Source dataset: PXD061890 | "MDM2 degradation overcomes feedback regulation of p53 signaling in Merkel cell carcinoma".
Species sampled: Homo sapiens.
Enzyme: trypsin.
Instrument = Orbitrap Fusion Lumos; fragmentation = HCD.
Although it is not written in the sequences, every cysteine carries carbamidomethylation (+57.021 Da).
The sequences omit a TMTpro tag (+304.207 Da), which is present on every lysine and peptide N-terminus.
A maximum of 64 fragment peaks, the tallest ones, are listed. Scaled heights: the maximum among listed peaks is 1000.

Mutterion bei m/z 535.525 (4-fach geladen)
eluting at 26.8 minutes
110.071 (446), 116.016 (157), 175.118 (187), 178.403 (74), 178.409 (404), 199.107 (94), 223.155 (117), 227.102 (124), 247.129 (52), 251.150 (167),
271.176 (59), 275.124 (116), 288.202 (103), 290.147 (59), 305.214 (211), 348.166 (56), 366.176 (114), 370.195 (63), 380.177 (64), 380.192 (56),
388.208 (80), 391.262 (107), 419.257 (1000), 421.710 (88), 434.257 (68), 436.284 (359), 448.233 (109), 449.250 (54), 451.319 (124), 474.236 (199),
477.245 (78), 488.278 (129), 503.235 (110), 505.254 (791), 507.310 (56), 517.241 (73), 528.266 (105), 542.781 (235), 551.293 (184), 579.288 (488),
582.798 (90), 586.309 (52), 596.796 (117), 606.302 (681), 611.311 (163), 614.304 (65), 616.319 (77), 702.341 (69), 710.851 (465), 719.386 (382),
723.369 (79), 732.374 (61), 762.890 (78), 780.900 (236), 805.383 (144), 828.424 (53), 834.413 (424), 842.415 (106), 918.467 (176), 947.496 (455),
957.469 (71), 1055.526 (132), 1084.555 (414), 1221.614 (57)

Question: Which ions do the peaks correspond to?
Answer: y1 +R at 175.118, y2 +L at 288.202, y3 +C at 448.233, y4 +G at 505.254, y5 +T at 606.302, y6 +L at 719.386, y7 +D at 834.413, y8 +L at 947.496, y9 +H at 1084.555, y9^2 at 542.781, y10 +H at 1221.614, y10^2 at 611.311, y12^2 +EL at 732.374, y13^2 +P at 780.900, b1 +N at 419.257, b2 +C at 579.288, b4 +PE at 805.383, b5 +L at 918.467, b6 +H at 1055.526, b6^2 at 528.266, b7^2 +H at 596.796, b9^2 +LD at 710.851, b9^3 at 474.236, y2-NH3 at 271.176, y12-H2O^2 at 723.369, b9-NH3^2 at 702.341, a1 at 391.262, a2 at 551.293, int(PE-CO) at 199.107, int(LH-CO) at 223.155, int(PE) at 227.102, int(HH-CO) at 247.129, int(LH) at 251.150, int(HH) at 275.124, int(HLD) at 366.176, int(ELH) at 380.192, int(LHH) at 388.208, int(PELH) at 477.245, int(HHLD) at 503.235, int(PELHH) at 614.304, Imm-H at 110.071, whole tag at 305.214

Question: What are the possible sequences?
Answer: NCPELHHLDLTGCLR
Certainty: 0.99

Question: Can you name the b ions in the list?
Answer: b1, b2, b4, b5, b6, b7 and b9.

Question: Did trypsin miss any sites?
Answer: None present.

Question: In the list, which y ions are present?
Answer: y1, y2, y3, y4, y5, y6, y7, y8, y9, y10, y12 and y13.